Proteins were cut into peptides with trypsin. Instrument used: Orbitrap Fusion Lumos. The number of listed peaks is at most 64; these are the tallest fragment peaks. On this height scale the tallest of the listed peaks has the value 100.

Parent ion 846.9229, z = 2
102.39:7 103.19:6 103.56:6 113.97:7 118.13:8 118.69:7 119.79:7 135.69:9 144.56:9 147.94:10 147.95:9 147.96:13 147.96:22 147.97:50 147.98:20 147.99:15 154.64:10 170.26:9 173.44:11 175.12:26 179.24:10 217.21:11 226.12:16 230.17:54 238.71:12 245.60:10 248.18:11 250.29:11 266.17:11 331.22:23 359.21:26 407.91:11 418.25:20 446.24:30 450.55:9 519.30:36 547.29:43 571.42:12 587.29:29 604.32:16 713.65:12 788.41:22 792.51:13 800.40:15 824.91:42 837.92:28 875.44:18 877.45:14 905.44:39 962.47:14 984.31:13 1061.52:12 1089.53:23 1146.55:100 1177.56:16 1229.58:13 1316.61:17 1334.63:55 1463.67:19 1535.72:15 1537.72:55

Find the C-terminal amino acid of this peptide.
Arginine, R.

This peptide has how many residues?
14 residues in total.

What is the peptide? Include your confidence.
(+229.16)-ESTPSSSPSPQGFR
How sure: 99%

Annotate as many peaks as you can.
[(175.12, "y(1)"), (226.12, "int. PQ"), (230.17, "cleaved tag"), (331.22, "a(1)"), (359.21, "b(1)"), (418.25, "a(2)"), (446.24, "b(2)"), (519.30, "a(3)"), (547.29, "b(3)"), (587.29, "y(5)-17"), (604.32, "y(5)"), (788.41, "y(7)"), (800.40, "b(6)-18"), (837.92, "precursor-18^2+"), (875.44, "y(8)"), (877.45, "a(7)"), (905.44, "b(7)"), (962.47, "y(9)"), (1061.52, "a(9)"), (1089.53, "b(9)"), (1146.55, "y(11)"), (1229.58, "y(12)-18"), (1316.61, "y(13)-18"), (1334.63, "y(13)")]

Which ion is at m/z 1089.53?
m/z: 1089.53 | Ion: b(9) | Description: the first 9 residues (ESTPSSSPS), charge 1+

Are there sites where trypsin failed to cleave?
None.